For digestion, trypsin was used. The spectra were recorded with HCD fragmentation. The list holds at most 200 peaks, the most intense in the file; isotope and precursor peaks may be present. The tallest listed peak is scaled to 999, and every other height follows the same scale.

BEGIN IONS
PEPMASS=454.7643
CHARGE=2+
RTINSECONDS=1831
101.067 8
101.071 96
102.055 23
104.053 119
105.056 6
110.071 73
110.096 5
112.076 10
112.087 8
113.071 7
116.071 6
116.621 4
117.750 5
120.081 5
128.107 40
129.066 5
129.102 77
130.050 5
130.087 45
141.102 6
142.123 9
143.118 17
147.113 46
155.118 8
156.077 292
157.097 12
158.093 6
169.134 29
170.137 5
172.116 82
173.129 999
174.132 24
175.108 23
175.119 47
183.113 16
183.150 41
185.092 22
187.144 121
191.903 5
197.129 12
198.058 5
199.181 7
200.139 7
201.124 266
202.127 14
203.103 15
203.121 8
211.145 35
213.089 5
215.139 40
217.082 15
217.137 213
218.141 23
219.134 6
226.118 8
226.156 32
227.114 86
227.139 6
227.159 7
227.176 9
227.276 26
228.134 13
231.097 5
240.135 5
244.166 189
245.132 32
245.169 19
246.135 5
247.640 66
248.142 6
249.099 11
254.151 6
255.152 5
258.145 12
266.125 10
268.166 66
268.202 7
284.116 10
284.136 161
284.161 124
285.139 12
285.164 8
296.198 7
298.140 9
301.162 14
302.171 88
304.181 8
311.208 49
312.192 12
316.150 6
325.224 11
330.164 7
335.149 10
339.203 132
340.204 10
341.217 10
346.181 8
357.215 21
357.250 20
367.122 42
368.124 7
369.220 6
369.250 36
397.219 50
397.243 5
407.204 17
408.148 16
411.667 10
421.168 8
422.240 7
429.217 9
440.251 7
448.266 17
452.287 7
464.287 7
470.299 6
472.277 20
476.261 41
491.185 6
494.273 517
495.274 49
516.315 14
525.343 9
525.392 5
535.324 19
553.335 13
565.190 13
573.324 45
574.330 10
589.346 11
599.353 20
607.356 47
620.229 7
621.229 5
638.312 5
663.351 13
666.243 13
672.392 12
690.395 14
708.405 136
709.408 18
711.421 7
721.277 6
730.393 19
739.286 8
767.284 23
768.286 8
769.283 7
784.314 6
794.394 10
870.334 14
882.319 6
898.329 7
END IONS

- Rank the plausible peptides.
  #1 TVTLPLGAH | 99%

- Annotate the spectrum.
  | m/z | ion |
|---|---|
| 101.071 | int(GA-CO) |
| 110.071 | imm. H |
| 129.066 | int(GA) |
| 156.077 | y1 |
| 173.129 | a2 |
| 174.132 | a2 M+1 |
| 183.113 | b2-H2O |
| 183.150 | int(LP-CO) |
| 187.144 | int(TL-CO) |
| 197.129 | int(TL-H2O) |
| 201.124 | b2 |
| 202.127 | b2 M+1 |
| 211.145 | int(LP) |
| 215.139 | int(TL) |
| 227.114 | y2 |
| 247.640 | y5^2 |
| 248.142 | y5^2 M+1 |
| 266.125 | y3-H2O |
| 268.166 | int(PLG) |
| 284.136 | y3 |
| 284.161 | b3-H2O |
| 285.139 | y3 M+1 |
| 285.164 | b3-H2O M+1 |
| 302.171 | b3 |
| 304.181 | y6^2 |
| 312.192 | int(TLP) |
| 339.203 | int(PLGA) |
| 340.204 | int(PLGA) M+1 |
| 397.219 | y4 |
| 397.243 | b4-H2O |
| 494.273 | y5 |
| 495.274 | y5 M+1 |
| 607.356 | y6 |
| 690.395 | y7-H2O |
| 708.405 | y7 |
| 709.408 | y7 M+1 |

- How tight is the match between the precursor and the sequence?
  Calculated m/z: 454.7636; error: +1.5 ppm.

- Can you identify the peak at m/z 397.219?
  Ion: y4. m/z: 397.219. Corresponds to the last 4 residues (LGAH), charge 1+.